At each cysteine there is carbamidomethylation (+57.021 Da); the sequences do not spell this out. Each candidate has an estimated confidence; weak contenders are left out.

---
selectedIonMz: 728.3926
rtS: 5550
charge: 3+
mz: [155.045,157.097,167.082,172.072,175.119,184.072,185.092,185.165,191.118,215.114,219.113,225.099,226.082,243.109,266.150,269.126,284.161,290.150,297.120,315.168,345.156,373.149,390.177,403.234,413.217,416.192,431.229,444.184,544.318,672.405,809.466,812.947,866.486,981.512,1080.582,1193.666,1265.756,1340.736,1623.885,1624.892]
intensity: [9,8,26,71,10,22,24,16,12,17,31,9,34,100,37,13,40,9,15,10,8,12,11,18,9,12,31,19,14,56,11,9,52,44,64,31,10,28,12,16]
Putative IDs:
#1 NGAFAVPSVFIVDGHPLSSLR: high
Modified residues: none; Molecular formula: C100H155N27O28; Cleavages seen: 12 of 20; Order taken from the database: N1-G2, A5-V6, P7-V9, P16-L20
Assigned peaks: 155.045 b2-NH3, 157.097 int(PS-CO), 167.082 int(PS-H2O), 172.072 b2, 175.119 y1, 185.092 int(PS), 191.118 int(AF-CO), 215.114 a3, 219.113 int(AF), 225.099 b3-H2O, 226.082 b3-NH3, 243.109 b3, 266.150 int(VPS-H2O), 284.161 int(VPS), 290.150 int(AFA), 373.149 b4-NH3, 390.177 b4, 431.229 int(PSVF), 444.184 b5-NH3, 544.318 int(PSVFI), 672.405 y6, 809.466 y7, 866.486 y8, 981.512 y9, 1080.582 y10, 1193.666 y11, 1340.736 y12, 1623.885 y15, 1624.892 y15 iso1

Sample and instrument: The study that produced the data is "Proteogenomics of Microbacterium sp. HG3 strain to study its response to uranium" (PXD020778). The sample was sourced from Microbacterium sp. Proteolytic enzyme: trypsin. What were the spectra measured on? Q Exactive HF.